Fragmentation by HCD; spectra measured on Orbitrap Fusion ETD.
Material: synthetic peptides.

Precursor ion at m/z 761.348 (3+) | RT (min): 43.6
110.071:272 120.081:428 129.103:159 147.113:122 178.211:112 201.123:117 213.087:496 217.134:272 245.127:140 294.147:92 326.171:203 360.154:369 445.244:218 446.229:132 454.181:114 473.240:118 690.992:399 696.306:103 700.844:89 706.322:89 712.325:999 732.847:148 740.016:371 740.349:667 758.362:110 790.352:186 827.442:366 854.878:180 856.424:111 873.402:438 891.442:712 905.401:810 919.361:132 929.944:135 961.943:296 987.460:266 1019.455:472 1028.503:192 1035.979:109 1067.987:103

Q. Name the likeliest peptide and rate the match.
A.
  FPDITEDC[Carbamidomethyl]YLHPNILC[Carbamidomethyl]M[Oxidation]K (confident, 99%)

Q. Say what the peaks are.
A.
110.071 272 imm. H
120.081 428 imm. F
129.103 159 y1-H2O+
147.113 122 y1+
178.211 112 unassigned
201.123 117 unassigned
213.087 496 int. PD
217.134 272 a2+
245.127 140 b2+
294.147 92 y2+
326.171 203 int. PDI
360.154 369 b3+
445.244 218 a4+
446.229 132 y7++
454.181 114 y3+
473.240 118 b4+
690.992 399 unassigned
696.306 103 b11++
700.844 89 y11-CH4SO++
706.322 89 unassigned
712.325 999 y17+++
732.847 148 y11++
740.016 371 p-CH4SO+++
740.349 667 p-CH4SO+++ isotope
758.362 110 y12-CH4SO++
790.352 186 y12++
827.442 366 y7-CH4SO+
854.878 180 y13++
856.424 111 unassigned
873.402 438 y14-CH4SO++
891.442 712 y7+
905.401 810 y14++
919.361 132 unassigned
929.944 135 y15-CH4SO++
961.943 296 y15++
987.460 266 y16-CH4SO++
1019.455 472 y16++
1028.503 192 y8+
1035.979 109 y17-CH4SO++
1067.987 103 y17++